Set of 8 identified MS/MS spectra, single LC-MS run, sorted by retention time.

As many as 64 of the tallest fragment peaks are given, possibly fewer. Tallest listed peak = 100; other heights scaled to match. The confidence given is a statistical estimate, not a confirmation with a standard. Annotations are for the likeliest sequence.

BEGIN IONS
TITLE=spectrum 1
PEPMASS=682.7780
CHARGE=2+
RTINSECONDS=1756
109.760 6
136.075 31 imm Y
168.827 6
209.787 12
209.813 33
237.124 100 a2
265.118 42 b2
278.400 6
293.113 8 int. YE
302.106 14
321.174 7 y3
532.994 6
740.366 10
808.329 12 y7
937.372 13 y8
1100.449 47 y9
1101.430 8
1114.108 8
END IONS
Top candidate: TYYEEDNESSK
Match confidence: 90%
Mods: none; Elemental formula: C57H81N13O26; Mass error: -0.1 ppm; Matched intensity: 71%; Protein match: Peptidase M13 (BSQ49_11725, A0A3Q8CTP1); Protein's organism: Liquorilactobacillus hordei

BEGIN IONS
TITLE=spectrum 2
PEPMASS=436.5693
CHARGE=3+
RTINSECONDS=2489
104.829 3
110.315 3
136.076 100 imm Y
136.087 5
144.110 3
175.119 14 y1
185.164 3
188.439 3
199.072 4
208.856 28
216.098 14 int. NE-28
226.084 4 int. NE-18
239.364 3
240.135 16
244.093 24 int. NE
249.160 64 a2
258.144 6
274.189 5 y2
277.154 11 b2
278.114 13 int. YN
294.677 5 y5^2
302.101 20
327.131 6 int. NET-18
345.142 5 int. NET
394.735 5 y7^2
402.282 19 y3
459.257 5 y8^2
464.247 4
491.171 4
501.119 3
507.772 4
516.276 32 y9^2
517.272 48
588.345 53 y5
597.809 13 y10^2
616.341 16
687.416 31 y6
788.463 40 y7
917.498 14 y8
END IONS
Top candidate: LYNETVADKVR
Match confidence: 99%
Mods: none; Elemental formula: C57H94N16O19; Mass error: -1.6 ppm; Matched intensity: 73%; Protein match: Triosephosphate isomerase (tpiA, A0A3S6QSM0); Protein's organism: Liquorilactobacillus hordei

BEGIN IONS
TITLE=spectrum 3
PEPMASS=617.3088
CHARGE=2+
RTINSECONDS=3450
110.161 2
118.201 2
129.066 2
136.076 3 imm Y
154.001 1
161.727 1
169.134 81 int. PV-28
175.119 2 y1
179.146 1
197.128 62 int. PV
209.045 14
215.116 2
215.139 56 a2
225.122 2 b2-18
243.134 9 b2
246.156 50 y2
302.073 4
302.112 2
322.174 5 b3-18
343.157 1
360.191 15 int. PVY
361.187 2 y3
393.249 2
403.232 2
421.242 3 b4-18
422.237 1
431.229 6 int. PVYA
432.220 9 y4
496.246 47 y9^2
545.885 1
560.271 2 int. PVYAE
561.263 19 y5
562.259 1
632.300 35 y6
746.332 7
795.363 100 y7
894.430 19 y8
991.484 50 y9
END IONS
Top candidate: EIPVYAEADAR
Match confidence: 99%
Mods: none; Elemental formula: C54H84N14O19; Mass error: -0.5 ppm; Matched intensity: 92%

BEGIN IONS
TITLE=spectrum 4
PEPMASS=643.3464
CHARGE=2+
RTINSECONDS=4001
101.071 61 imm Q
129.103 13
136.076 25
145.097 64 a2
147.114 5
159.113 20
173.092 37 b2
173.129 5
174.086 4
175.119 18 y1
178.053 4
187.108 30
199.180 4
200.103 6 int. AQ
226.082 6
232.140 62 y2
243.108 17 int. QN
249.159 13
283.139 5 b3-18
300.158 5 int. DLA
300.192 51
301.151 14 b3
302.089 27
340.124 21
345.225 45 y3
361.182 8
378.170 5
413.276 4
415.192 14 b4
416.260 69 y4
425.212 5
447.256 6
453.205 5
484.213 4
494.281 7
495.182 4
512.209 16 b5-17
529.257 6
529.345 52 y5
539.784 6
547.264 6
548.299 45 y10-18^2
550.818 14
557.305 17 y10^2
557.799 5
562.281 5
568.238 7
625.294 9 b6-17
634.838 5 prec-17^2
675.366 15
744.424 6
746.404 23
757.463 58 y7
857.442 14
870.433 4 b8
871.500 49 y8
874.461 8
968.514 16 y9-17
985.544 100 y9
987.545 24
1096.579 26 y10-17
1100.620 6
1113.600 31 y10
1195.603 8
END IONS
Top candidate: TAQNNLDLALGR
Match confidence: 99%
Mods: none; Elemental formula: C53H92N18O19; Mass error: -0.3 ppm; Matched intensity: 66%; Protein match: Cyclic-di-AMP phosphodiesterase (BSQ49_00060, A0A3Q8CJC5); Protein's organism: Liquorilactobacillus hordei
Apparently also in the isolation window: SVLLQALDDKGK, charge 2, m/z 643.87; its peaks: y1 147.114, b2 187.108, b3 300.192, b4 413.276, y4 447.256, y5 562.281, y6 675.366, y7 746.404, y8 874.461, y9 987.545

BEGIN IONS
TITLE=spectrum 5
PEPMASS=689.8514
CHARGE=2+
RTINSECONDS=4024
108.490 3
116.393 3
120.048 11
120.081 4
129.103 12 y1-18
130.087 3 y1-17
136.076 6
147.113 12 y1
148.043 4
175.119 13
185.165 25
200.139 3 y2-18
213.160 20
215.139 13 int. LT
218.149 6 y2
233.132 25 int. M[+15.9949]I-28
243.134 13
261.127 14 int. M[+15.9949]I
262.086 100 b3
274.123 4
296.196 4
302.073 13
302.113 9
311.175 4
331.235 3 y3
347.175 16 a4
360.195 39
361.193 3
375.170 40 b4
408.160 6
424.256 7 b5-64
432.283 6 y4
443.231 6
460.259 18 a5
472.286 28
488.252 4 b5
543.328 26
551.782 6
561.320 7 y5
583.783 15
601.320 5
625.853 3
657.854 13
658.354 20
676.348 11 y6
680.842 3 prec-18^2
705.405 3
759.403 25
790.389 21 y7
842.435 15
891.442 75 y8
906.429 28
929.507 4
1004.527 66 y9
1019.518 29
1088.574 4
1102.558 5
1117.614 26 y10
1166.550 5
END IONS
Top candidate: GGM[+15.9949]ILTNDETLAK
Match confidence: 90%
Mods: oxidation on M3; Elemental formula: C57H99N15O22S; Mass error: +5.3 ppm; Matched intensity: 54%; Protein match: Serine hydroxymethyltransferase (glyA, A0A3Q8CTA1); Protein's organism: Liquorilactobacillus hordei

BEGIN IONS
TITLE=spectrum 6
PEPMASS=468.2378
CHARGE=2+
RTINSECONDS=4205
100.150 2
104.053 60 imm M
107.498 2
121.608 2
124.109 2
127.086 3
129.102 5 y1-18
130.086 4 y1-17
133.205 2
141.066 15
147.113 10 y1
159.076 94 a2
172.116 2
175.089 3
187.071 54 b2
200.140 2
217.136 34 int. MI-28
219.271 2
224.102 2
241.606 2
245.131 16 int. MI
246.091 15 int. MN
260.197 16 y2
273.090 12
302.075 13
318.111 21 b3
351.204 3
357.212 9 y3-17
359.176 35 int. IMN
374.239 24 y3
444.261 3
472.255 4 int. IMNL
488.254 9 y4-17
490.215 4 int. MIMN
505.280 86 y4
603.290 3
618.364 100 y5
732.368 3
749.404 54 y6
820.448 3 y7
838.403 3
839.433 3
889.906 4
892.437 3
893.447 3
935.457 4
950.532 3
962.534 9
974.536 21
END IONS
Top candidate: DAMIMNLK
Match confidence: 99%
Mods: none; Elemental formula: C39H70N10O12S2; Mass error: -0.6 ppm; Matched intensity: 83%; Protein match: PTS fructose transporter subunit IIC (BSQ49_00330, A0A3Q8CXR2); Protein's organism: Liquorilactobacillus hordei

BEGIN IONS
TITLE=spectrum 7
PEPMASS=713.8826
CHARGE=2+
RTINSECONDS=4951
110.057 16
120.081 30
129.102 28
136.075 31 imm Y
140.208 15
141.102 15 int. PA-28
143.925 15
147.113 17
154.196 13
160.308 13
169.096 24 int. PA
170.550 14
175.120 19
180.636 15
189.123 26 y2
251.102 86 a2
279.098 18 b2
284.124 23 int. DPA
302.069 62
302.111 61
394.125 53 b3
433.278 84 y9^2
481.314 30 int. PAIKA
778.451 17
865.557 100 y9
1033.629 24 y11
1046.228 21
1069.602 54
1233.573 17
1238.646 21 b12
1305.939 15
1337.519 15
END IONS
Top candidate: DYDPAPAIKAPVAV
Match confidence: 90%
Mods: none; Elemental formula: C66H103N15O20; Mass error: +0.2 ppm; Matched intensity: 54%; Protein match: Thymidylate synthase (thyA, A0A3Q8C9I6); Protein's organism: Liquorilactobacillus hordei

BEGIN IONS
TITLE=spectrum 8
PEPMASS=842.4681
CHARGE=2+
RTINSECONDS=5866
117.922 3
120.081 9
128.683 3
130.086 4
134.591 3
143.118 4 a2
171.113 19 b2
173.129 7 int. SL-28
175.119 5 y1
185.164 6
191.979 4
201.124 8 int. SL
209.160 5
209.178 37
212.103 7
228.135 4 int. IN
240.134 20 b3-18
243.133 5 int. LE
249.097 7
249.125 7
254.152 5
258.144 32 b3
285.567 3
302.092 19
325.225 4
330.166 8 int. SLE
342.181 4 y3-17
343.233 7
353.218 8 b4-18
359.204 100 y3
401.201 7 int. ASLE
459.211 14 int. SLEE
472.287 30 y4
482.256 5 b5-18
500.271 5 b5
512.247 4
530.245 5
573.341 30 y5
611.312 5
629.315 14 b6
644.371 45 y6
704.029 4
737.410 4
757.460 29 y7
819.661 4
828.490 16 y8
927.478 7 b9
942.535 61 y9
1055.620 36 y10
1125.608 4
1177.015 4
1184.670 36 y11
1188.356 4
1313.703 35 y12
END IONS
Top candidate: VASLEEINALATLPSR
Match confidence: 99%
Mods: none; Elemental formula: C73H126N20O25; Mass error: +0.8 ppm; Matched intensity: 78%; Protein match: Large ribosomal subunit protein uL10 (rplJ, A0A3Q8CLE1); Protein's organism: Liquorilactobacillus hordei

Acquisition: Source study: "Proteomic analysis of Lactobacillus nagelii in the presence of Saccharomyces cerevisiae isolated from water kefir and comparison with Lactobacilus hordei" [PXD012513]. Sample conditions: organism: Liquorilactobacillus hordei; strain: TMW 1.1822; material: whole culture cells; treatment: none (single culture); time: 10 hour; medium: water kefir medium. The peptides result from digestion with trypsin. Run on Q Exactive HF, fragmented with HCD.